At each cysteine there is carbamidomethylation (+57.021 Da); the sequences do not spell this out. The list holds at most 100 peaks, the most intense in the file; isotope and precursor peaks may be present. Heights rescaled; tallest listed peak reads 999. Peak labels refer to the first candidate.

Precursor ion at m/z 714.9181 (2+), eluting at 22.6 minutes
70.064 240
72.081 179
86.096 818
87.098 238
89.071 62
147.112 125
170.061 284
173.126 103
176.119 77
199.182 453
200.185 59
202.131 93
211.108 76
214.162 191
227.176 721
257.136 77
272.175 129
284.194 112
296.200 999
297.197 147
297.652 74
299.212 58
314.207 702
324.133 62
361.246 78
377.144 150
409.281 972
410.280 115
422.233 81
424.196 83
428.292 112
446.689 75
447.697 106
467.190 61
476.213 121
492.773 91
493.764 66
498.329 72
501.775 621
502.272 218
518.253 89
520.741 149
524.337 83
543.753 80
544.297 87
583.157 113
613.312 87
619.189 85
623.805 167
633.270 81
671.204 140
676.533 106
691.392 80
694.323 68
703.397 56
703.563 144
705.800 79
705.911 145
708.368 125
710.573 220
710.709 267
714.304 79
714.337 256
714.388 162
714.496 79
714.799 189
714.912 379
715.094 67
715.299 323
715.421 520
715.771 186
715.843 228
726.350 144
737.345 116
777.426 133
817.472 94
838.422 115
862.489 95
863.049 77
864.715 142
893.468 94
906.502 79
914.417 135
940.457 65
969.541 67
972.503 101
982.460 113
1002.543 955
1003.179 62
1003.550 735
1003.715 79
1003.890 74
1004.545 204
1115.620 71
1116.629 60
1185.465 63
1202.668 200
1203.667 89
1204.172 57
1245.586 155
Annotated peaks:
147.112  y(1)
361.246  y(3)
777.426  y(7)
1002.543  y(9)
501.775  y(9)^2
1115.620  y(10)
1202.668  y(11)
227.176  b(2)
314.207  b(3)
524.337  b(5)
492.773  y(9)-H2O^2
296.200  b(3)-H2O
409.281  b(4)-H2O
199.182  a(2)
705.911  precursor-H2O^2
714.912  precursor^2
70.064  imm P
86.096  imm L/I
200.185  a(2) 13C
410.280  b(4)-H2O 13C
502.272  y(9)^2 13C
1003.550  y(9) 13C
1004.545  y(9) 13C2
1116.629  y(10) 13C
1203.667  y(11) 13C
Candidates: {"ILSIPQSSLETLK": 0.99}
PTMs: none; Formula: C64H113N15O21; Monoisotopic mass: 1427.8235 Da; Mass error: -1.3 ppm; Backbone bonds with an ion: 7 of 12; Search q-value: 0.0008; Source protein: long-chain-fatty-acid--CoA ligase (ACSBG2, A0A3Q2H0M2)

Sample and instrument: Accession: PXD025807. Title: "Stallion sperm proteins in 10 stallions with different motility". Biological source: Equus caballus. Sample details: material: spermatozoa; method: reversed-phase UHPLC, positive ESI, Q-TOF, auto MS/MS, label-free. Proteolytic enzyme: trypsin. Frag. method: CID.